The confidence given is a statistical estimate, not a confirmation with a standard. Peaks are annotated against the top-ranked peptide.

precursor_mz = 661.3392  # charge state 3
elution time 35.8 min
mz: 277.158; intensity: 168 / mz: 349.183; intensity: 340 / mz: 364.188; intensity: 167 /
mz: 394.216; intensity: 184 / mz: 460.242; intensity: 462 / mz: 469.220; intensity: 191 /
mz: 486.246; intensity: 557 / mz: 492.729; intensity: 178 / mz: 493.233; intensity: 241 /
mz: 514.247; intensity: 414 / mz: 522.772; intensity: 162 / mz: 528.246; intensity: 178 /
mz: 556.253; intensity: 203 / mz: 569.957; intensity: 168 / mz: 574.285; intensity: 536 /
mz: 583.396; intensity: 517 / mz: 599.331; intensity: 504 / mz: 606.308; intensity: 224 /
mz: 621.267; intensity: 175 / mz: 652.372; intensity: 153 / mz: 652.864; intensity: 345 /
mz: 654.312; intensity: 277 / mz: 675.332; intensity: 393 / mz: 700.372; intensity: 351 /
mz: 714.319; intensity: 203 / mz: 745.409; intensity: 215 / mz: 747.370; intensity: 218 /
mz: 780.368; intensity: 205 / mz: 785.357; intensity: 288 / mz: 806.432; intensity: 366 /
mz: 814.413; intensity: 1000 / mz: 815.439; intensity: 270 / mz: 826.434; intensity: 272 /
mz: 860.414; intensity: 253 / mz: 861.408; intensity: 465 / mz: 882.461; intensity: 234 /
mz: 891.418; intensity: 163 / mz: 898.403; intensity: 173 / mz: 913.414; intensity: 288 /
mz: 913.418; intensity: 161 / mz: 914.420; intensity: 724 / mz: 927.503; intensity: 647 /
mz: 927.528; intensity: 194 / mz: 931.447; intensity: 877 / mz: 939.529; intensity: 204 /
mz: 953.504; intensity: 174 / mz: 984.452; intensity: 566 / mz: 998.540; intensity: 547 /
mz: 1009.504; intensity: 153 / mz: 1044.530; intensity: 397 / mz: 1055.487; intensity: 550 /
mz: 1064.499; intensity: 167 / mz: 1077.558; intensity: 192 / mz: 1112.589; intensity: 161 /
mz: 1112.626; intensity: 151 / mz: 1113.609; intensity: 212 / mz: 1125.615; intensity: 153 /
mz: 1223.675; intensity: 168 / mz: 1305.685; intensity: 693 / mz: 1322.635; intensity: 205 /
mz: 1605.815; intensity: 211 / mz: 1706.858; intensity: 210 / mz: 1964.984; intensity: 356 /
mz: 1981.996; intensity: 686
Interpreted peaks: 814.413 = y7; 927.503 = y8; 984.452 = b9; 486.246 = y4; 1055.487 = b10; 998.540 = y9; 599.331 = y5; 514.247 = b4; 700.372 = y6; 349.183 = y3; 785.357 = b7; 913.414 = b8; 1605.815 = y15; 1706.858 = y16; 714.319 = b6; 469.220 = y4-NH3; 528.246 = b10++; 492.729 = b9++
Proposed peptide: FQTHAEAQAAINTLHSSR [firm]
PTMs: none | Chemical formula: C84H132N28O28 | Calculated monoisotopic mass: 1980.9766 Da | Mass error: +9.7 ppm | Explained intensity: 35% | Bonds covered: 13 of 17 | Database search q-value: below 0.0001 | Species: Homo sapiens | Observed mass: 1980.996 Da

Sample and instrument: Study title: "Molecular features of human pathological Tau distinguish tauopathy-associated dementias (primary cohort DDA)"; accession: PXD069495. The material is from Homo sapiens. The proteins underwent trypsin digestion. Measured on timsTOF Pro.